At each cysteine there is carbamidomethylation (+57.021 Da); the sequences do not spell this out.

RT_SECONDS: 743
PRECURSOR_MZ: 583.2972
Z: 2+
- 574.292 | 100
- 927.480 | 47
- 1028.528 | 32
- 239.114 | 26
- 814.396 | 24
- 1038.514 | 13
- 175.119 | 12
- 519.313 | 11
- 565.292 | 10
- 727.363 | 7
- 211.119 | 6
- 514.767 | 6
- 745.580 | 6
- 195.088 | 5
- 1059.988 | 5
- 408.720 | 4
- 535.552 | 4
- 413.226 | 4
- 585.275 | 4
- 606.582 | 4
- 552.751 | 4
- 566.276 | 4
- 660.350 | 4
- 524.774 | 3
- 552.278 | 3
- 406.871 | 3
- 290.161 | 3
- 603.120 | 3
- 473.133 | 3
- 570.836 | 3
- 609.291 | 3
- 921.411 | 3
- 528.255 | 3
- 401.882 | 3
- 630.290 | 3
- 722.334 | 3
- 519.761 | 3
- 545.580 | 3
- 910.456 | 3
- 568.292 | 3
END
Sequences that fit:
#1 HTLSWQTHR (confidence 99%)
Modifications: none; Chemical formula: C51H76N18O14; Theoretical neutral mass: 1164.5788 Da; Backbone bonds with an ion: 6 of 8; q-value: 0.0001; Taxon: Toxoplasma gondii; Stretches of unproven order: W5-Q6, T7-H8
Ions assigned: 175.12 y1, 413.23 y3, 727.36 y5, 814.40 y6, 927.48 y7, 1028.53 y8, 514.77 y8^2, 239.11 b2, 910.46 y7-NH3, 211.12 a2, 574.29 prec-H2O^2

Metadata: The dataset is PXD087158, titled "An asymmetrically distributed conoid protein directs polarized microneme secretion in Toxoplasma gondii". The origin of the sample is Toxoplasma gondii ME49. Sample details: extract: streptavidin enrichment of biotinylated proteins, in-gel tryptic digest. The proteins underwent trypsin digestion.